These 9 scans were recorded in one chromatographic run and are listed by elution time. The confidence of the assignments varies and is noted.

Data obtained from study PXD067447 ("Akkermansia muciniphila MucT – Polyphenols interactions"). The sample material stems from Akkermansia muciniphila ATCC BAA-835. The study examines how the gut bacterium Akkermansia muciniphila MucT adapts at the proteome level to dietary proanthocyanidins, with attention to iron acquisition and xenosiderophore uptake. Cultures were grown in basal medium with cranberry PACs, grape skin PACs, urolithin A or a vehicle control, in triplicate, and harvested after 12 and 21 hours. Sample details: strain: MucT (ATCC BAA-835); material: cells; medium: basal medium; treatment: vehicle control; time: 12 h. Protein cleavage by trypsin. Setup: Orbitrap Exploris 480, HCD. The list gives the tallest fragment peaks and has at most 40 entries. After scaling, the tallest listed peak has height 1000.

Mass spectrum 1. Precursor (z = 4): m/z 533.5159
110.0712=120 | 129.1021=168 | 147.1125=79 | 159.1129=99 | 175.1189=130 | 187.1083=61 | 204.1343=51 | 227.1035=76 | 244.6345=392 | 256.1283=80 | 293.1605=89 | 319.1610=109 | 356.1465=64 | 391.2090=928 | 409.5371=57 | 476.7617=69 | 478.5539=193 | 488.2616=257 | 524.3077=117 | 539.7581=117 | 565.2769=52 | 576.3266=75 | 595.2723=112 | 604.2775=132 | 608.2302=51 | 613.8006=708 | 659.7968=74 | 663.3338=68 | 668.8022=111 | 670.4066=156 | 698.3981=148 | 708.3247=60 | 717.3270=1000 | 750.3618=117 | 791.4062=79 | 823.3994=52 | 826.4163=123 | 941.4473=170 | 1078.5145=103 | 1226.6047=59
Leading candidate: RYAPPIPEEHDSYC[Propionamide]VKR
Estimated confidence: 0.70
Matched peaks:
m/z 175.1189: y1
m/z 576.3266: y4
m/z 826.4163: y6
m/z 941.4473: y7
m/z 1078.5145: y8
m/z 539.7581: y8 2+
m/z 604.2775: y9 2+
m/z 668.8022: y10 2+
m/z 717.3270: y11 2+
m/z 478.5539: y11 3+
m/z 391.2090: b3
m/z 488.2616: b4
m/z 244.6345: b4 2+
m/z 293.1605: b5 2+
m/z 698.3981: b6
m/z 595.2723: y9-H2O 2+
m/z 659.7968: y10-H2O 2+
m/z 708.3247: y11-H2O 2+
m/z 670.4066: a6
m/z 227.1035: int. PE
m/z 356.1465: int. PEE
m/z 565.2769: int. YC[Propionamide]VK
m/z 608.2302: int. PEEHD
m/z 663.3338: int. PPIPEE
m/z 110.0712: imm(H)

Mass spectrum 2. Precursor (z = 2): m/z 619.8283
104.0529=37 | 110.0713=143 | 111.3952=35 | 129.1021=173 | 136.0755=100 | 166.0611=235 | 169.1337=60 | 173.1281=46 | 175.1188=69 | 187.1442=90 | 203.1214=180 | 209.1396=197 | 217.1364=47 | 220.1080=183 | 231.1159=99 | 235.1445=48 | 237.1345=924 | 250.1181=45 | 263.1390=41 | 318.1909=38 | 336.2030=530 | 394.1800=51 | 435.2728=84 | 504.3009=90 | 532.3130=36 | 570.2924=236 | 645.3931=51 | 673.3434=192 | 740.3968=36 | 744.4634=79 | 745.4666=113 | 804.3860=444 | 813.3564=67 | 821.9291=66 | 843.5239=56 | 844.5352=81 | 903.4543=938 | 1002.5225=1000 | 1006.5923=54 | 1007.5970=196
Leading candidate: VHVVMCGGPALR
Estimated confidence: 0.99
Mods: none | Protein's organism: Akkermansia muciniphila
Matched peaks:
m/z 175.1188: y1
m/z 673.3434: y7
m/z 804.3860: y8
m/z 903.4543: y9
m/z 1002.5225: y10
m/z 570.2924: y11 2+
m/z 237.1345: b2
m/z 336.2030: b3
m/z 435.2728: b4
m/z 394.1800: y8-NH3 2+
m/z 318.1909: b3-H2O
m/z 209.1396: a2
m/z 203.1214: int. VM-CO
m/z 231.1159: int. VM
m/z 104.0529: imm(M)
m/z 110.0713: imm(H)

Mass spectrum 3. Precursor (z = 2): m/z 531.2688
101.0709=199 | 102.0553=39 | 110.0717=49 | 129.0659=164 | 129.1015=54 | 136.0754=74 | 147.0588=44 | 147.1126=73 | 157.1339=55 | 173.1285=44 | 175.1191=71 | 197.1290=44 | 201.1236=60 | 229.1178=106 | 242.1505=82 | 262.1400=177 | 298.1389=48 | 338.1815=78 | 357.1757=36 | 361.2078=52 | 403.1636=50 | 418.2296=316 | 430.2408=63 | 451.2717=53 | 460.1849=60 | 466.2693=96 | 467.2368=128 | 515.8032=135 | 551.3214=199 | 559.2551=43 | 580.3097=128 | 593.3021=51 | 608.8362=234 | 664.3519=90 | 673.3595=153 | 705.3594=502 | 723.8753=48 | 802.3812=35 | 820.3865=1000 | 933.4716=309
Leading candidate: GALDC[Propionamide]LGVDK
Estimated confidence: 0.70
Matched peaks:
m/z 147.1126: y1
m/z 262.1400: y2
m/z 361.2078: y3
m/z 418.2296: y4
m/z 705.3594: y6
m/z 820.3865: y7
m/z 933.4716: y8
m/z 467.2368: y8 2+
m/z 129.0659: b2
m/z 242.1505: b3
m/z 357.1757: b4
m/z 129.1015: y1-H2O
m/z 802.3812: y7-H2O
m/z 101.0709: a2
m/z 201.1236: int. LD-CO
m/z 229.1178: int. LD
m/z 403.1636: int. LDC[Propionamide]
m/z 460.1849: int. DC[Propionamide]LG

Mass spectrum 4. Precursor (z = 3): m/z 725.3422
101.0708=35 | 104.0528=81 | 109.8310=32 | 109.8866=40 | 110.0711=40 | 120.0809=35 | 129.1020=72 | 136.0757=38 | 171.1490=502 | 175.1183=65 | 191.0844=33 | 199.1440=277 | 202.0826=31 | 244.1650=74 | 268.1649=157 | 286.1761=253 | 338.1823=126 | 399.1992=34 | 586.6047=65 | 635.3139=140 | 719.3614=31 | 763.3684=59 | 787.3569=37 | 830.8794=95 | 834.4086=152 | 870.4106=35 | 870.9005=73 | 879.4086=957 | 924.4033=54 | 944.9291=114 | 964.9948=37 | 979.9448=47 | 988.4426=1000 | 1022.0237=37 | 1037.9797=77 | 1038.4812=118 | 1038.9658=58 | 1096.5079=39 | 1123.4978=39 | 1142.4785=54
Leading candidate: VVSMPSFC[Propionamide]RFDAQPAEYR
Estimated confidence: 0.70
Matched peaks:
m/z 175.1183: y1
m/z 338.1823: y2
m/z 635.3139: y5
m/z 763.3684: y6
m/z 834.4086: y7
m/z 1096.5079: y9
m/z 787.3569: y12 2+
m/z 830.8794: y13 2+
m/z 879.4086: y14 2+
m/z 944.9291: y15 2+
m/z 988.4426: y16 2+
m/z 1037.9797: y17 2+
m/z 199.1440: b2
m/z 286.1761: b3
m/z 870.4106: y14-H2O 2+
m/z 870.9005: y14-NH3 2+
m/z 268.1649: b3-H2O
m/z 171.1490: a2
m/z 101.0708: imm(Q)
m/z 104.0528: imm(M)
m/z 120.0809: imm(F)
m/z 136.0757: imm(Y)
m/z 1038.4812: y17 2+ 13C

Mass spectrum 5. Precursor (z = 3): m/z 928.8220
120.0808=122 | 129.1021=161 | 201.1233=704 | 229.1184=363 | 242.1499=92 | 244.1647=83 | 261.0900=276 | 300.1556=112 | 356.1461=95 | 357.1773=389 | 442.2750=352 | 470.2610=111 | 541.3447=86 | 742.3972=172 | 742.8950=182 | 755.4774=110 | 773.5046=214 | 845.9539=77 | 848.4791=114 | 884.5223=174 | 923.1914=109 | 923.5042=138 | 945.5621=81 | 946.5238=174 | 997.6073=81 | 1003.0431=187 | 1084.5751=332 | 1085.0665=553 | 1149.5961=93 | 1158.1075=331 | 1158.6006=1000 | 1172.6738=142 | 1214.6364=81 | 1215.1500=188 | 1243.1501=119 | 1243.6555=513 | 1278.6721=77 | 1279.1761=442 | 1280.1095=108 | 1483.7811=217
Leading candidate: DIAGLFYN[Deamidated]TVEMEKGAVGDIRIFPK
Estimated confidence: 0.35
Matched peaks:
m/z 244.1647: y2
m/z 773.5046: y6
m/z 945.5621: y8
m/z 1172.6738: y11
m/z 1003.0431: y18 2+
m/z 1084.5751: y19 2+
m/z 1158.1075: y20 2+
m/z 1214.6364: y21 2+
m/z 1243.1501: y22 2+
m/z 1278.6721: y23 2+
m/z 229.1184: b2
m/z 300.1556: b3
m/z 357.1773: b4
m/z 470.2610: b5
m/z 129.1021: y1-H2O
m/z 1149.5961: y20-NH3 2+
m/z 201.1233: a2
m/z 242.1499: int. IAG
m/z 120.0808: imm(F)

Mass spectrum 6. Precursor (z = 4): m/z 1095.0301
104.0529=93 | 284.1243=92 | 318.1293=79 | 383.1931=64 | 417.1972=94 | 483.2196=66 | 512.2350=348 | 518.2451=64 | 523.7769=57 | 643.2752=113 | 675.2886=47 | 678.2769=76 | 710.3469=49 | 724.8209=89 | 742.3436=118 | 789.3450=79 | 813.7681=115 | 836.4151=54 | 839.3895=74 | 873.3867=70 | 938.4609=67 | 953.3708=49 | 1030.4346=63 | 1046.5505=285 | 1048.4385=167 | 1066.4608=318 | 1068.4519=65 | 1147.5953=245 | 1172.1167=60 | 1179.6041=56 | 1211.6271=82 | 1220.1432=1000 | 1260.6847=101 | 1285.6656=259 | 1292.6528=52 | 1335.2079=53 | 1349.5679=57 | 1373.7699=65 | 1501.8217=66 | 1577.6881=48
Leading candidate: TTDVTGCC[Propionamide]TLPEGVEMVMPGDNVNLEVQLITPIAMEKAMR
Estimated confidence: 0.40
Matched peaks:
m/z 383.1931: y6 2+
m/z 836.4151: y7
m/z 1046.5505: y9
m/z 523.7769: y9 2+
m/z 1147.5953: y10
m/z 1260.6847: y11
m/z 1373.7699: y12
m/z 1501.8217: y13
m/z 1220.1432: y22 2+
m/z 813.7681: y22 3+
m/z 1285.6656: y23 2+
m/z 1335.2079: y24 2+
m/z 318.1293: b3
m/z 417.1972: b4
m/z 518.2451: b5
m/z 678.2769: b7
m/z 953.3708: b9
m/z 1066.4608: b10
m/z 1349.5679: b13
m/z 1577.6881: b15
m/z 1211.6271: y22-NH3 2+
m/z 1048.4385: b10-H2O
m/z 284.1243: int. PEG
m/z 483.2196: int. PGDNV
m/z 512.2350: int. PEGVE
m/z 643.2752: int. PEGVEM
m/z 104.0529: imm(M)

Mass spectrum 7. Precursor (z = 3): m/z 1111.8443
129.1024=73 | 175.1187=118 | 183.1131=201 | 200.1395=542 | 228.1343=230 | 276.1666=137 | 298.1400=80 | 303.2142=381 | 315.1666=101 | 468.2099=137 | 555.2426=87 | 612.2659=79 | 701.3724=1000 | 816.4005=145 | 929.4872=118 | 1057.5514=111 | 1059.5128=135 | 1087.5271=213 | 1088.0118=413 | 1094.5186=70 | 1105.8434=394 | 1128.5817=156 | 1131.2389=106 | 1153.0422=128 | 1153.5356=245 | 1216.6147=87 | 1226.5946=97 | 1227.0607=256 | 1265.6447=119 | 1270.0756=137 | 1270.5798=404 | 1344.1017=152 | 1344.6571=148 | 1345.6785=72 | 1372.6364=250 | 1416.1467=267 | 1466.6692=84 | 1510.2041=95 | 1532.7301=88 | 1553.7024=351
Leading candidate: QVSSTSGFSFMGGN[Deamidated]GENLGMCIAQLDPWDKR
Estimated confidence: 0.75
Other candidates: QVSSTSGFSFMGGNGEN[Deamidated]LGMCIAQLDPWDKR - 0.20
Protein's organism: Akkermansia muciniphila
Matched peaks for the first candidate:
m/z 175.1187: y1
m/z 303.2142: y2
m/z 701.3724: y5
m/z 816.4005: y6
m/z 929.4872: y7
m/z 1057.5514: y8
m/z 1128.5817: y9
m/z 1344.6571: y11
m/z 1532.7301: y13
m/z 1088.0118: y20 2+
m/z 1153.5356: y21 2+
m/z 1227.0607: y22 2+
m/z 1270.5798: y23 2+
m/z 1344.1017: y24 2+
m/z 1372.6364: y25 2+
m/z 1416.1467: y26 2+
m/z 1466.6692: y27 2+
m/z 1553.7024: y29 2+
m/z 228.1343: b2
m/z 315.1666: b3
m/z 298.1400: b3-NH3
m/z 200.1395: a2
m/z 1105.8434: precursor-H2O 3+

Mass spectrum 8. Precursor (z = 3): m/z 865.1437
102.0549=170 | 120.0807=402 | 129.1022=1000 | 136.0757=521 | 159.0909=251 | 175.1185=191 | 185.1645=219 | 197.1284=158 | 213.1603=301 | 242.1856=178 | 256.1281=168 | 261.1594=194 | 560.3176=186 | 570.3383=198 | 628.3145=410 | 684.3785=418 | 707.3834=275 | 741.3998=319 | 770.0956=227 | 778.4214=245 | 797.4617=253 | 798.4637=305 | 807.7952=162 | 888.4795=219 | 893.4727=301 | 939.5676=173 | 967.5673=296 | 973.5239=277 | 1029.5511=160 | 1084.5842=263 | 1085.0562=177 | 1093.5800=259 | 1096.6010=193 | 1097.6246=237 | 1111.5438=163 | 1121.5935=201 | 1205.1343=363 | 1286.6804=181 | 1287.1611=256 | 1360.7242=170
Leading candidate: LGC[Propionamide]LLDINSSTPVIEGLINGGPLAR
Estimated confidence: 0.30
Matched peaks:
m/z 175.1185: y1
m/z 570.3383: y6
m/z 684.3785: y7
m/z 797.4617: y8
m/z 967.5673: y10
m/z 1096.6010: y11
m/z 102.0549: imm(E)

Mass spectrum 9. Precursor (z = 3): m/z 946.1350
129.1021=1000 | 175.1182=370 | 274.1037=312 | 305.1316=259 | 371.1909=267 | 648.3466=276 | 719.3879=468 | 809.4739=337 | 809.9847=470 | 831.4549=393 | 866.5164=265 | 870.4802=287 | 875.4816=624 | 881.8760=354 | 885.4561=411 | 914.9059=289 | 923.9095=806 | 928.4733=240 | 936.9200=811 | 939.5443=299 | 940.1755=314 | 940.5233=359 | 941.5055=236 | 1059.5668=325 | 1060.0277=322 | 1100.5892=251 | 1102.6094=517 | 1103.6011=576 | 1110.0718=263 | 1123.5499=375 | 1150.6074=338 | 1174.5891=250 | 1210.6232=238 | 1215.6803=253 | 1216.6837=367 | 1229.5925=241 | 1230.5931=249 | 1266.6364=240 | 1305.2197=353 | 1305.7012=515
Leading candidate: SDAAPAFGGIEN[Deamidated]VPTTAITM[Oxidation]GVATIMGAR
Estimated confidence: 0.40
Other candidates: SDAAPAFGGIENVPTTAITM[Oxidation]GVATIMGAR via the M+1 peak - 0.20
Matched peaks for the first candidate:
m/z 175.1182: y1
m/z 648.3466: y6
m/z 719.3879: y7
m/z 875.4816: y9
m/z 1123.5499: y11
m/z 274.1037: b3
m/z 1059.5668: y11-CH4SO